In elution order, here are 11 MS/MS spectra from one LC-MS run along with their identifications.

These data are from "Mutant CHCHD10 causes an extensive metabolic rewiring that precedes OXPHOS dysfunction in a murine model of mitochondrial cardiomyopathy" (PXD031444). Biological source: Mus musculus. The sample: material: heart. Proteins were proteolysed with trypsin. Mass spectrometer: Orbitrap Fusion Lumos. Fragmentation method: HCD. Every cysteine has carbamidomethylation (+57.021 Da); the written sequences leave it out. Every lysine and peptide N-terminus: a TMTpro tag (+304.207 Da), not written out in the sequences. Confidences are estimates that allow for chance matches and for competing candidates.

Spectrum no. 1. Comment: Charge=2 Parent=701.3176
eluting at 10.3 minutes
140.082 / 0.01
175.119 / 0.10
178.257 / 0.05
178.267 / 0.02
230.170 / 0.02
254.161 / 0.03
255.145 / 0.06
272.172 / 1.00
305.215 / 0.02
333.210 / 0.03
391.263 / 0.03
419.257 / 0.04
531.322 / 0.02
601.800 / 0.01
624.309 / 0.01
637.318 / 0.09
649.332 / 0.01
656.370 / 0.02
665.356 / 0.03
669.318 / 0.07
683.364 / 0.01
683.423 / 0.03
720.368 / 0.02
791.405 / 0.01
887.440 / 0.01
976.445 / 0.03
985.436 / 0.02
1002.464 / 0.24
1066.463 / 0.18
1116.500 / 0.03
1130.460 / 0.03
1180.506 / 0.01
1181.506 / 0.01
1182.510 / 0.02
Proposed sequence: NM[+15.9949]M[+15.9949]AACDPR (0.90)
Calculated monoisotopic mass: 1400.6171 Da
Backbone bonds with an ion: 3 of 8
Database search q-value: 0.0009
Residues whose order the peaks leave open: M2-D7
Explained peaks: y1 at 175.119, y2-H2O at 254.161, y2-NH3 at 255.145, y2 at 272.172, whole tag at 305.215, a1 at 391.263, b1 at 419.257, b3-CH4SO at 649.332, prec-CH4SO^2 at 669.318, b4-CH4SO at 720.368, b5-CH4SO at 791.405, b7-CH4SO at 1066.463, b7 at 1130.460

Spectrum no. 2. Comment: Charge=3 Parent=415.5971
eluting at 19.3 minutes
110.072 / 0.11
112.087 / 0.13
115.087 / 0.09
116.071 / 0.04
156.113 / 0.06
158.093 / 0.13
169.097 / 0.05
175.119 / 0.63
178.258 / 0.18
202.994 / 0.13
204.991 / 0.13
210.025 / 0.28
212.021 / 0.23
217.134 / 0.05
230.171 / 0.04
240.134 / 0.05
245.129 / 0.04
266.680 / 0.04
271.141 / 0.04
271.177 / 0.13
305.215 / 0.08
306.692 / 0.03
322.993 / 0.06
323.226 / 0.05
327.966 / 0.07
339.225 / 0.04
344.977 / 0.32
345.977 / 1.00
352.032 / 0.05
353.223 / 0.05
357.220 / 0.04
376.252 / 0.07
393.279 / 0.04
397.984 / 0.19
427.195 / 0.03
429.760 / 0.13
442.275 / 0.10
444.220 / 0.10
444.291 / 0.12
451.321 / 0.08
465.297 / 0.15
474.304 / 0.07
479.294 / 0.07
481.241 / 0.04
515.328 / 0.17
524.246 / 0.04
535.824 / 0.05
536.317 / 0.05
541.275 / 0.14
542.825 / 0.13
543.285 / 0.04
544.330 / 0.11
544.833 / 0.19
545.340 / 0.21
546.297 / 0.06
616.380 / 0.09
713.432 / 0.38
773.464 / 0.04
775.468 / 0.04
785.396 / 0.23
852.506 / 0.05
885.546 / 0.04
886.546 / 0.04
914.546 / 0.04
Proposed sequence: ARPAASVLR (0.99)
Calculated monoisotopic mass: 1243.7685 Da
Backbone bonds with an ion: 8 of 8
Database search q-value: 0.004
Protein match: LEM domain-containing protein 2 (Lemd2, Q6DVA0)
Protein's organism: Mus musculus
Residues whose order the peaks leave open: none
Explained peaks: immonium R-NH3 at 112.087, y1-NH3 at 158.093, y1 at 175.119, PAA internal at 240.134, b2^2 at 266.680, y2-NH3 at 271.177, whole tag at 305.215, b3-NH3^2 at 306.692, y7^2 at 357.220, b1 at 376.252, b6^2 at 429.760, y4 at 474.304, b7^2 at 479.294, b2-NH3 at 515.328, y5 at 545.340, y6 at 616.380, y7 at 713.432, y8-NH3 at 852.506

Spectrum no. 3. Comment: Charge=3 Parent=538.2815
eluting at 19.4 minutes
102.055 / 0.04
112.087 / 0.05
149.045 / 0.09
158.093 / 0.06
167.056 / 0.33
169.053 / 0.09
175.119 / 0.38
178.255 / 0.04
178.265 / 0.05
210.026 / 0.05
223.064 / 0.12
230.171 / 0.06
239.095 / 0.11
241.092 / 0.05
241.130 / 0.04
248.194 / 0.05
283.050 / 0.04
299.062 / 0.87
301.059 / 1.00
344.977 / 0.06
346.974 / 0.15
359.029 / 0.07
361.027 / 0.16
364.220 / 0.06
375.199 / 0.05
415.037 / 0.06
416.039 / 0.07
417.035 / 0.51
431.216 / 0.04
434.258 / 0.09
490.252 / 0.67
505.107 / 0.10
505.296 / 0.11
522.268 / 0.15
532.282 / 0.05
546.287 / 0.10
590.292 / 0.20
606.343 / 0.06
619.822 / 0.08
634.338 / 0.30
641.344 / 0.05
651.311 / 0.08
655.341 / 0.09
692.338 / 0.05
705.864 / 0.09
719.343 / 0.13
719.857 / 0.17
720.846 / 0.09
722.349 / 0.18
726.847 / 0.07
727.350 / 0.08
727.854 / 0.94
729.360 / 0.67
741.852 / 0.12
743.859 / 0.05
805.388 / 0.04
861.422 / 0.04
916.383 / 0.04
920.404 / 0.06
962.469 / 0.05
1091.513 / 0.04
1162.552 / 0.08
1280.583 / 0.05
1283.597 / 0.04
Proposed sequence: EAETRAEFAER (0.99)
Calculated monoisotopic mass: 1611.8177 Da
Backbone bonds with an ion: 9 of 10
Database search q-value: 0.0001
Residues whose order the peaks leave open: T4-R5
Explained peaks: immonium E at 102.055, immonium R-NH3 at 112.087, y1-NH3 at 158.093, y1 at 175.119, y3 at 375.199, y7-NH3^2 at 431.216, b1 at 434.258, y8^2 at 490.252, b2 at 505.296, y4 at 522.268, prec-H2O^3 at 532.282, b7^2 at 546.287, y10^2 at 590.292, a3 at 606.343, b8^2 at 619.822, b3 at 634.338, y5 at 651.311, b9^2 at 655.341, b10^2 at 719.857, y6 at 722.349, y7-NH3 at 861.422, y8-NH3 at 962.469, y9-NH3 at 1091.513, y10-NH3 at 1162.552

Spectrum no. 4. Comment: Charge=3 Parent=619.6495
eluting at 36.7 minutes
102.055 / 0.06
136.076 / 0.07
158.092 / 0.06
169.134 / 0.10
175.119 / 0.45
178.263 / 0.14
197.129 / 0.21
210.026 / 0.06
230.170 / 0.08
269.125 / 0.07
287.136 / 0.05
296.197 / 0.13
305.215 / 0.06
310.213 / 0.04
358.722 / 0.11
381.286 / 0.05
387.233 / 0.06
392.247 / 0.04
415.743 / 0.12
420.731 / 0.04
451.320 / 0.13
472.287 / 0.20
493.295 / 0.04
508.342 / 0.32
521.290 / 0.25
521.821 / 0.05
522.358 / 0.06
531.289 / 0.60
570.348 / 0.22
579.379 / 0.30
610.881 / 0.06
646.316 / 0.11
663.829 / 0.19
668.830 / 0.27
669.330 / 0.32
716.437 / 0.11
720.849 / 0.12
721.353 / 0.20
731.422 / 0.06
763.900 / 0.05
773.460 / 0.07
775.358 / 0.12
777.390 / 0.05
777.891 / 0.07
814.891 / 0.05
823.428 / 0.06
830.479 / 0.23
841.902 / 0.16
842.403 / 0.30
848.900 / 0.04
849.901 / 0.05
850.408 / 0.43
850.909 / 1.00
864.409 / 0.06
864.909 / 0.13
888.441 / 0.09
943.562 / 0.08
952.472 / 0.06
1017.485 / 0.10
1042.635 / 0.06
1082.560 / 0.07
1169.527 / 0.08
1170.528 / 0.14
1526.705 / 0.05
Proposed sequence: SEYRELEDGGLER (0.99)
Calculated monoisotopic mass: 1855.9237 Da
Backbone bonds with an ion: 10 of 12
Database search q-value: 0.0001
Protein match: Epoxide hydrolase 1 (Ephx1, Q9D379)
Protein's organism: Mus musculus
Residues whose order the peaks leave open: Y3-R4
Explained peaks: immonium E at 102.055, immonium Y at 136.076, y1-NH3 at 158.092, y1 at 175.119, y2-NH3 at 287.136, whole tag at 305.215, b1 at 392.247, b4^2 at 420.731, a2 at 493.295, b2 at 521.290, y5 at 531.289, y6 at 646.316, b8^2 at 663.829, y11^2 at 668.830, y11^2+i at 669.330, b10^2 at 720.849, b10^2+i at 721.353, y7 at 775.358, b11^2 at 777.390, b11^2+i at 777.891, b4-NH3 at 823.428, y8 at 888.441, b5-NH3 at 952.472, y9 at 1017.485

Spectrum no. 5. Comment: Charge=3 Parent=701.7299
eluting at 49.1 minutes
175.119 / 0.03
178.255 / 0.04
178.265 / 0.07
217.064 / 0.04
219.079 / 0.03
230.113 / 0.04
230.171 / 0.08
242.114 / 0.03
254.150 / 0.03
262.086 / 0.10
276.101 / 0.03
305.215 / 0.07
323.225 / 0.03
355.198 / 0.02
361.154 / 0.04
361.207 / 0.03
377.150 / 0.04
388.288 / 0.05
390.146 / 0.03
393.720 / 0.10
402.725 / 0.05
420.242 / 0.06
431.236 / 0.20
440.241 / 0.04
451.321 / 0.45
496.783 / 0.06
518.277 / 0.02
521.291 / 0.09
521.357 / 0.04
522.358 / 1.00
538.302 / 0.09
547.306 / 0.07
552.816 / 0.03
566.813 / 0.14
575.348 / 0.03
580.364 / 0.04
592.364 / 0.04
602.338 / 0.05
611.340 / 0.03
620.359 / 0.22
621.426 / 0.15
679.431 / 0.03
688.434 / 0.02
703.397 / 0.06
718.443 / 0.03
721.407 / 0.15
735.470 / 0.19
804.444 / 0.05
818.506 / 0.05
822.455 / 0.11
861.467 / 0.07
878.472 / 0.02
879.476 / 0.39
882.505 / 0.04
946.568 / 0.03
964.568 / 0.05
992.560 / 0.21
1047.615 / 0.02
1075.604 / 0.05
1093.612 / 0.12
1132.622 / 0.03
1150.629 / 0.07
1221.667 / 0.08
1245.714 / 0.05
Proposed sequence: DTVTTGLTGAM[+15.9949]NVAK (0.99)
Calculated monoisotopic mass: 2102.1539 Da
Backbone bonds with an ion: 14 of 14
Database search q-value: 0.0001
Protein match: Perilipin-4 (Plin4, O88492)
Protein's organism: Mus musculus
Residues whose order the peaks leave open: none
Explained peaks: AM[+15.9949] internal at 219.079, TGA internal at 230.113, M[+15.9949]N internal at 262.086, GAM[+15.9949] internal at 276.101, whole tag at 305.215, M[+15.9949]NV internal at 361.154, TGAM[+15.9949] internal at 377.150, GAM[+15.9949]N internal at 390.146, b1 at 420.242, y1 at 451.321, b2 at 521.291, y2 at 522.358, y8-H2O^2 at 547.306, a3 at 592.364, b3 at 620.359, y3 at 621.426, b4-H2O at 703.397, y4-NH3 at 718.443, b4 at 721.407, y4 at 735.470, b5-H2O at 804.444, y5-CH4SO at 818.506, b5 at 822.455, b6-H2O at 861.467, b6 at 879.476, y5 at 882.505, y7-CH4SO at 946.568, a7 at 964.568, b7 at 992.560, y8-CH4SO at 1047.615, b8-H2O at 1075.604, b8 at 1093.612, b9-H2O at 1132.622, b9 at 1150.629, b10 at 1221.667

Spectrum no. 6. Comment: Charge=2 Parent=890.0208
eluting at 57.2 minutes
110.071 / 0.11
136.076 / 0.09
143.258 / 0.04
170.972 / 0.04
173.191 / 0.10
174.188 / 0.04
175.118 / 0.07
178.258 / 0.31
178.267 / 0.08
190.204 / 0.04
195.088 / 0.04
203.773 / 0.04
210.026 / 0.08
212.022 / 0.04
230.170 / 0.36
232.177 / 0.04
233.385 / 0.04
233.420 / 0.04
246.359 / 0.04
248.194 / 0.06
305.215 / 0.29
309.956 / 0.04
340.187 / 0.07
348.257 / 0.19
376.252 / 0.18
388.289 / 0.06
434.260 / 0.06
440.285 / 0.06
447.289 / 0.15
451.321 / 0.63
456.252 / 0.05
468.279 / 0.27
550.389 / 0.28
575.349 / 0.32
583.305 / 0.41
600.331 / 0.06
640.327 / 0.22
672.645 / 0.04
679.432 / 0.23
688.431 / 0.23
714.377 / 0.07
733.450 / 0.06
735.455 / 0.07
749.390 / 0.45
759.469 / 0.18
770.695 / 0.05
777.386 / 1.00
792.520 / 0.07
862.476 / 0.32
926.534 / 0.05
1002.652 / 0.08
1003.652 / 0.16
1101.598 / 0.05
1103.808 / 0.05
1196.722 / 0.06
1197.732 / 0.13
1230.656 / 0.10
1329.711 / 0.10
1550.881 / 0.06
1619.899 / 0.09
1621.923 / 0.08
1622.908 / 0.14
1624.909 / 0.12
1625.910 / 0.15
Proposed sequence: YDGHLPIEVK (0.99)
Calculated monoisotopic mass: 1778.0224 Da
Backbone bonds with an ion: 8 of 9
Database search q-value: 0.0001
Protein match: Nicotinamide phosphoribosyltransferase (Nampt, Q99KQ4)
Protein's organism: Mus musculus
Residues whose order the peaks leave open: L5-P6
Explained peaks: immonium H at 110.071, immonium Y at 136.076, whole tag at 305.215, PIE internal at 340.187, a1 at 440.285, y1 at 451.321, b1 at 468.279, y2 at 550.389, b2 at 583.305, b3 at 640.327, y3 at 679.432, a4 at 749.390, b4 at 777.386, y4 at 792.520, y6 at 1002.652

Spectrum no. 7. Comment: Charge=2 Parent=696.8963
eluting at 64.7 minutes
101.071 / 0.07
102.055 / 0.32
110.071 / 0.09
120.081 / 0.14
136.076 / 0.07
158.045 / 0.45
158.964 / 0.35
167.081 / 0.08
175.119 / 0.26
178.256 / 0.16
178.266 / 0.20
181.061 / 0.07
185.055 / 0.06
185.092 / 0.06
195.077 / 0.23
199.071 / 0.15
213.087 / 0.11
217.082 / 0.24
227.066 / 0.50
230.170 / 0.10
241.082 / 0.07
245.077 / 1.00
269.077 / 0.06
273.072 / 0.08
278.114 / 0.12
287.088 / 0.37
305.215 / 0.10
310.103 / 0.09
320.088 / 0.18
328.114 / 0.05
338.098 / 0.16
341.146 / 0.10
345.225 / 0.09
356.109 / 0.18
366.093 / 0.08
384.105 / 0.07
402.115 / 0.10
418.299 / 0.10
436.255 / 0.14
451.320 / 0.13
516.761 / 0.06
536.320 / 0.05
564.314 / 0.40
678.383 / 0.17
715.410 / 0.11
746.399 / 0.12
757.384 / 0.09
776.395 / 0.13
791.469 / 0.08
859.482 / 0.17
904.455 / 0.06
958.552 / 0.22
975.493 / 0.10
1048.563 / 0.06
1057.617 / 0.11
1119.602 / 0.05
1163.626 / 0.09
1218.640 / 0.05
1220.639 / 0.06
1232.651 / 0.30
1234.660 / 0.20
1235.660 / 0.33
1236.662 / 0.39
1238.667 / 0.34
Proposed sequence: LMELQEAVR (0.90)
Calculated monoisotopic mass: 1391.7767 Da
Backbone bonds with an ion: 6 of 8
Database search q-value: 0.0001
Residues whose order the peaks leave open: M2-E3, Q5-E6
Explained peaks: immonium Q at 101.071, immonium E at 102.055, y1 at 175.119, whole tag at 305.215, y3 at 345.225, b1 at 418.299, b3 at 678.383, y6 at 715.410, b4 at 791.469, y8 at 975.493, b6 at 1048.563, b7 at 1119.602

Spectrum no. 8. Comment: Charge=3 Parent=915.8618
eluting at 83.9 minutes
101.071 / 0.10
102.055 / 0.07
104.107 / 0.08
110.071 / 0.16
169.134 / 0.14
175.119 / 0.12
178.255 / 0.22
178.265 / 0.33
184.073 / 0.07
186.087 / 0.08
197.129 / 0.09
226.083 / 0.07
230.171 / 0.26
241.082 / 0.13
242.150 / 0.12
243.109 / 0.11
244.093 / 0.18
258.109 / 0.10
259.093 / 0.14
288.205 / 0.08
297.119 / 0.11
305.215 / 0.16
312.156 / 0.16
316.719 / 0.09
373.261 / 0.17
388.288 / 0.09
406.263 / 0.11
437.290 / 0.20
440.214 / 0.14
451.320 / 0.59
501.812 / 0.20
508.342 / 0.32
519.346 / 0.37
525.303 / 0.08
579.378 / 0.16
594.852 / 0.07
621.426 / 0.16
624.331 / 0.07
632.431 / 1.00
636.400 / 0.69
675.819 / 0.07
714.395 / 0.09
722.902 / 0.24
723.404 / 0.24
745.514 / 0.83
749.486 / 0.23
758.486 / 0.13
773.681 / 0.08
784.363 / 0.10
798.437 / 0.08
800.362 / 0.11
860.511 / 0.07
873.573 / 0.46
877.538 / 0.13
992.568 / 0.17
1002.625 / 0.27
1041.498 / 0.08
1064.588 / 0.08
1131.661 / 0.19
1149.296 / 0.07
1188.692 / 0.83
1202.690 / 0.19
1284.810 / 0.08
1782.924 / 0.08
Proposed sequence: TILLQEEANQIPVDQLGQK (0.99)
Calculated monoisotopic mass: 2744.5569 Da
Backbone bonds with an ion: 15 of 18
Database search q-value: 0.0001
Protein match: Ubiquitin carboxyl-terminal hydrolase 40 (Usp40, Q8BWR4)
Protein's organism: Mus musculus
Residues whose order the peaks leave open: N9-I11, P12-V13
Explained peaks: immonium Q at 101.071, immonium E at 102.055, PV-CO internal at 169.134, AN internal at 186.087, PV internal at 197.129, EE-H2O internal at 241.082, LQ internal at 242.150, NQ internal at 243.109, DQ internal at 244.093, QE internal at 258.109, EE internal at 259.093, whole tag at 305.215, PVD internal at 312.156, b1 at 406.263, PVDQ internal at 440.214, y1 at 451.320, b2 at 519.346, y2 at 579.378, y8^2 at 594.852, b3 at 632.431, y3 at 636.400, b4 at 745.514, y4 at 749.486, y5-NH3 at 860.511, b5 at 873.573, y5 at 877.538, y6 at 992.568, b6 at 1002.625, b7 at 1131.661, y8 at 1188.692, b8 at 1202.690

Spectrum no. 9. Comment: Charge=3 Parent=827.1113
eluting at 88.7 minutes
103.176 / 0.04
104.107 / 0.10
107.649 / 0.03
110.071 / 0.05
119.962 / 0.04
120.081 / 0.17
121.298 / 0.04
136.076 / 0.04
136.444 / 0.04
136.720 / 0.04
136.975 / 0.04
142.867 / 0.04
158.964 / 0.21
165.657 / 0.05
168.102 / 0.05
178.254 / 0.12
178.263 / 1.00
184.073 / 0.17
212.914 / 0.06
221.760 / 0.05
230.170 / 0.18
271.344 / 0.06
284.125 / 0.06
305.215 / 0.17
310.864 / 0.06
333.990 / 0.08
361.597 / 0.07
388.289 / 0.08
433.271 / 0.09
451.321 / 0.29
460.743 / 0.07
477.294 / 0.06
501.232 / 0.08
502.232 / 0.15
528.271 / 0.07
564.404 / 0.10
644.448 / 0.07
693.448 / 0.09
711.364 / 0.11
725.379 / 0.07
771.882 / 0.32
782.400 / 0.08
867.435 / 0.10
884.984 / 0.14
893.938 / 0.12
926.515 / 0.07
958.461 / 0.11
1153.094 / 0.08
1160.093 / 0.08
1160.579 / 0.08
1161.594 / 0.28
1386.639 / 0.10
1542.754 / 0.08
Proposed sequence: QYDAGRDGFIDLMELK (0.90)
Calculated monoisotopic mass: 2478.3074 Da
Backbone bonds with an ion: 7 of 15
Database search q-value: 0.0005
Protein match: EF-hand domain-containing protein D2 (Efhd2, Q9D8Y0)
Protein's organism: Mus musculus
Residues whose order the peaks leave open: Y2-D3, G5-D11, L12-M13
Explained peaks: immonium F at 120.081, immonium Y at 136.076, whole tag at 305.215, b1 at 433.271, y1 at 451.321, y2 at 564.404, y3 at 693.448, b3 at 711.364, b11^2 at 771.882, b4 at 782.400, y13^2 at 884.984, b13^2 at 893.938, b14^2 at 958.461, b11 at 1542.754

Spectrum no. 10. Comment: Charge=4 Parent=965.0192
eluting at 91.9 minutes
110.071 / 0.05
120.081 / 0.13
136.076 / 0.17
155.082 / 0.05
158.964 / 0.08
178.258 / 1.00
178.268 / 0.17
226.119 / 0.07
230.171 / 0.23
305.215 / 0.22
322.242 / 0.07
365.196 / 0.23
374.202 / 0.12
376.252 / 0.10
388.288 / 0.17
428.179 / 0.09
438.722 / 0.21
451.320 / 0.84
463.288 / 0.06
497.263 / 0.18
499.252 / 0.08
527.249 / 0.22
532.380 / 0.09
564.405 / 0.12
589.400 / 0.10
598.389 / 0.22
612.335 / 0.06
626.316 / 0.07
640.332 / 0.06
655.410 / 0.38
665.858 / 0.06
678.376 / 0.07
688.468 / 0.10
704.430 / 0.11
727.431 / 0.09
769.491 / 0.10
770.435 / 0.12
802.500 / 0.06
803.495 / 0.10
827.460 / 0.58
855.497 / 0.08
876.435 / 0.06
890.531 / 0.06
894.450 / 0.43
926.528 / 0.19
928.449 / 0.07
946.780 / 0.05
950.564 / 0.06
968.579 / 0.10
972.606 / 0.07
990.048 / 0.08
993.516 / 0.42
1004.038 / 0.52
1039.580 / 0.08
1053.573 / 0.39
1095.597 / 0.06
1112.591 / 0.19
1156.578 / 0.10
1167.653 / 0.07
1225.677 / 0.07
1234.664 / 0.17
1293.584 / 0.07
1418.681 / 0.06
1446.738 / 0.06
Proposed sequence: ASNTSEVYFDGVKVPSENVLGEVGDGFK (0.99)
Calculated monoisotopic mass: 3856.0352 Da
Backbone bonds with an ion: 17 of 27
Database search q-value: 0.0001
Protein match: Very long-chain specific acyl-CoA dehydrogenase, mitochondrial (Acadvl, P50544)
Protein's organism: Mus musculus
Residues whose order the peaks leave open: N3-T4, S5-E6, F9-D10, G11-K13, P15-V19, G21-E22
Explained peaks: immonium F at 120.081, immonium Y at 136.076, whole tag at 305.215, b1 at 376.252, PSEN internal at 428.179, y1 at 451.320, b2 at 463.288, PSENV internal at 527.249, VK internal at 532.380, GVK internal at 589.400, y2 at 598.389, PSENVL internal at 640.332, y3 at 655.410, b4 at 678.376, GVKV internal at 688.468, DGVK internal at 704.430, y4 at 770.435, y5 at 827.460, b6-H2O at 876.435, b6 at 894.450, y6 at 926.528, b7 at 993.516, b13^2 at 1004.038, b14^2 at 1053.573, y8 at 1112.591, b8 at 1156.578, y9 at 1225.677, b10 at 1418.681

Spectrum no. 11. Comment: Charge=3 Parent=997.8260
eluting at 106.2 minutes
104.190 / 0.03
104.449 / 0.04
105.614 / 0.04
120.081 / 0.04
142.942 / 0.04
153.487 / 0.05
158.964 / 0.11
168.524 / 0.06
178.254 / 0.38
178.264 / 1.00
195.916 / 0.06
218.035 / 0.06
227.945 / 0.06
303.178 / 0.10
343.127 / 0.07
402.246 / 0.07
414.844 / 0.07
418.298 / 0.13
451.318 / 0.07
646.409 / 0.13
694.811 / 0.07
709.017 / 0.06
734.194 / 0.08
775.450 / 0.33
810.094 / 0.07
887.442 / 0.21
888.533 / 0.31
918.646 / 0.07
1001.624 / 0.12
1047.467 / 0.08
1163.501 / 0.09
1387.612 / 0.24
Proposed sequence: ILDELLQTCVDPQDCPVCEVAGR (0.90)
Calculated monoisotopic mass: 2990.4472 Da
Backbone bonds with an ion: 10 of 22
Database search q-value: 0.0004
Protein match: von Willebrand factor (Vwf, Q8CIZ8)
Protein's organism: Mus musculus
Residues whose order the peaks leave open: L2-D3, Q7-D11, P12-D14, P16-E19, A21-R23
Explained peaks: y3 at 303.178, y4 at 402.246, b1 at 418.298, b3 at 646.409, b4 at 775.450, y8 at 887.442, b5 at 888.533, b6 at 1001.624, y9 at 1047.467, y12 at 1387.612